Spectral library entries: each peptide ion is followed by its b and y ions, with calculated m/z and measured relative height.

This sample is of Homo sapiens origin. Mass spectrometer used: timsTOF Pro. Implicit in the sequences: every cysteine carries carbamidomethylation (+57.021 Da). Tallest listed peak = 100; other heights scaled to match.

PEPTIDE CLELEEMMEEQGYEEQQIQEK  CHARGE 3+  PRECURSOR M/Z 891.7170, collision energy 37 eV
276.155 57 y2
403.165 59 b3
404.214 67 y3
516.249 30 b4
517.298 58 y4
645.291 39 b5
645.357 42 y5
754.847 100 y12++
773.415 49 y6
774.334 30 b6
902.458 58 y7
905.374 38 b7
1031.500 38 y8
1036.415 40 b8
1165.457 31 b9
1251.585 22 y10

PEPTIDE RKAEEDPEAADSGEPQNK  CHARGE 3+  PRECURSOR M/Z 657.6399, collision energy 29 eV
261.156 64 y2
356.240 15 b3
413.706 68 b7++
437.699 44 y8++
478.228 47 b8++
485.283 54 b4
486.267 35 y4
508.736 43 y10++
513.746 70 b9++
549.265 85 b10++
606.778 30 b11++
614.326 50 b5
615.310 31 y5
621.784 72 y12++
650.294 50 b12++
672.331 35 y6
678.805 61 b13++
679.297 41 y13++
729.353 13 b6
743.326 49 b14++
743.818 56 y14++
759.363 32 y7
791.853 100 b15++
874.390 44 y8
945.427 27 y9
955.448 26 b8
1016.464 40 y10
1026.485 50 b9
1485.645 60 b14

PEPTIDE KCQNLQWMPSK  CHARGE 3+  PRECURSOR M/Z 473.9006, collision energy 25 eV
234.145 75 y2
289.133 42 b2
331.198 63 y3
417.191 53 b3
445.234 27 y7++
462.238 52 y4
531.234 78 b4
644.318 48 b5
648.317 97 y5
772.377 100 b6
776.376 92 y6
958.456 18 b7